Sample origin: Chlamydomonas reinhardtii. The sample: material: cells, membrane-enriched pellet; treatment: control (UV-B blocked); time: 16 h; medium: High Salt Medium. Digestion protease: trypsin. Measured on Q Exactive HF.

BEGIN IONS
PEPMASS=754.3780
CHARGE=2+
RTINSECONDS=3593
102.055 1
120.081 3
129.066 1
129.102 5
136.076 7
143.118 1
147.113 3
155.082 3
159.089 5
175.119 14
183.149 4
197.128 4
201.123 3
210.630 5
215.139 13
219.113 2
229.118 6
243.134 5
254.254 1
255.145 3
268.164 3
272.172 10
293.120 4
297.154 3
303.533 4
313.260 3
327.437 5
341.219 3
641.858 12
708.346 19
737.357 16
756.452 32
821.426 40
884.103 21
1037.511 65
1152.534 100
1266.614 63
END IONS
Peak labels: 175.119: y1; 272.172: y2; 708.346: y5; 821.426: y6; 1037.511: y8; 1152.534: y9; 243.134: b2; 255.145: y2-NH3; 102.055: a1; 215.139: a2; 201.123: int(LD-CO); 229.118: int(LD); 136.076: immonium Y
Hits: {"EILDTDLC[+57.0215]LYPR": 0.99}
Modifications: carbamidomethylation on C8; Calculated mass: 1506.7388 Da; Precursor mass error: +1.7 ppm; Matched intensity: 58%; Cleavages seen: 7 of 11; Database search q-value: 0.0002; Protein's organism: Chlamydomonas reinhardtii; Neutral mass: 1506.741 Da; Order not fixed by the main ion series: E1-I2, T5-D6, C8-Y10